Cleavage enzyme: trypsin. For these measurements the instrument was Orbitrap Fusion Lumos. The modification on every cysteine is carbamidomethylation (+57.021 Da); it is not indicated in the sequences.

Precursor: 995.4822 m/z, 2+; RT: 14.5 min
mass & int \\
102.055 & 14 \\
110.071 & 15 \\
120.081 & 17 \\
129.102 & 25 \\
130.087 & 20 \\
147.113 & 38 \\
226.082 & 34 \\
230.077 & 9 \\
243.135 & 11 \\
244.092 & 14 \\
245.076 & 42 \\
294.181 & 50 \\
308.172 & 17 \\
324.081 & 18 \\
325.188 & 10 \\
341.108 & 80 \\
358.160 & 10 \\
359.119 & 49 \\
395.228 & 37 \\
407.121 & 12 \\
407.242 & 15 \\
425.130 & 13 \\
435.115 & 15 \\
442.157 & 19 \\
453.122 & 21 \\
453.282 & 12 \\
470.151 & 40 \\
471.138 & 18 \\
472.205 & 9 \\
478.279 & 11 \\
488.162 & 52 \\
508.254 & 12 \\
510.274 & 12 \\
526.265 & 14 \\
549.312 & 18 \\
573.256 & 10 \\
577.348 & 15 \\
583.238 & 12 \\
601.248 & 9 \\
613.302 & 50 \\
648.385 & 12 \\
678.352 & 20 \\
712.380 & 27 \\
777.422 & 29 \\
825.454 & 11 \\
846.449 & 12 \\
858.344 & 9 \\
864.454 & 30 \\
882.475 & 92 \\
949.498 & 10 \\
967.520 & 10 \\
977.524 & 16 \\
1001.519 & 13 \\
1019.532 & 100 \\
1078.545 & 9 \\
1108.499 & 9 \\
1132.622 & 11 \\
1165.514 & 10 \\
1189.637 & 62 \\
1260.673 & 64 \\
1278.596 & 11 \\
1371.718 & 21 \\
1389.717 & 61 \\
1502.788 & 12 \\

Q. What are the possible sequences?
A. {"ENDEIEAGIHGLVSMTFK": "secure, 99%"}

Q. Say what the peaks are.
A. 102.06 is a1 | 110.07 is imm. H | 120.08 is imm. F | 129.10 is y1-H2O | 130.09 is y1-NH3 | 147.11 is y1 | 226.08 is b2-H2O | 230.08 is int. ND | 243.14 is int. EI | 244.09 is b2 | 245.08 is int. DE | 294.18 is y2 | 308.17 is int. GIH | 341.11 is b3-H2O | 358.16 is int. DEI | 359.12 is b3 | 395.23 is y3 | 407.24 is int. HGLV | 470.15 is b4-H2O | 471.14 is b4-NH3 | 472.21 is int. NDEI | 488.16 is b4 | 508.25 is y4-H2O | 510.27 is y9²⁺ | 526.27 is y4 | 583.24 is b5-H2O | 601.25 is b5 | 613.30 is y5 | 825.45 is y7 | 858.34 is b8 | 864.45 is y8-H2O | 882.48 is y8 | 1001.52 is y9-H2O | 1019.53 is y9 | 1108.50 is b10 | 1132.62 is y10 | 1165.51 is b11 | 1189.64 is y11 | 1260.67 is y12 | 1278.60 is b12 | 1371.72 is y13-H2O | 1389.72 is y13 | 1502.79 is y14

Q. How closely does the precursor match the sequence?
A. Since the calculated m/z is 995.4829, the error works out to -0.8 ppm.

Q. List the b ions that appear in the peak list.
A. b2, b3, b4, b5, b8, b10, b11 and b12.